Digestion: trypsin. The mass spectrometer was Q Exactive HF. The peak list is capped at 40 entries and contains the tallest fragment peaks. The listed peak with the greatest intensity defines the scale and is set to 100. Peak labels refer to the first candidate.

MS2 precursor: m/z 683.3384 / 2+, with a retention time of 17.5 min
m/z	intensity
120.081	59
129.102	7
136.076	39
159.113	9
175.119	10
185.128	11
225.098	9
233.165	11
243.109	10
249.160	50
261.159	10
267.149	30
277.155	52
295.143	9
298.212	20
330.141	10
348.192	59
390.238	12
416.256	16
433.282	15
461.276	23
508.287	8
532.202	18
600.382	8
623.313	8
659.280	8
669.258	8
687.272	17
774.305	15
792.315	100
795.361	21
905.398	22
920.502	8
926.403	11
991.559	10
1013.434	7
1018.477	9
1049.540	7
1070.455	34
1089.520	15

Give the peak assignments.
imm. Y 136.076, LA internal 185.128, y2-H2O 225.098, y2 243.109, a2 249.160, b2 277.155, LAL internal 298.212, y3 330.141, b3 348.192, a4 433.282, b4 461.276, y5 532.202, PYSDSH internal 687.272, y7-H2O 774.305, y7 792.315, y8 905.398, y9 1018.477, y10 1089.520

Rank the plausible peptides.
YLALLPYSDSHS
Confidence in the match: 0.99

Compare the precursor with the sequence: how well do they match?
Theory gives m/z 683.3379; the error is then +0.7 ppm.

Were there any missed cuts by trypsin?
None.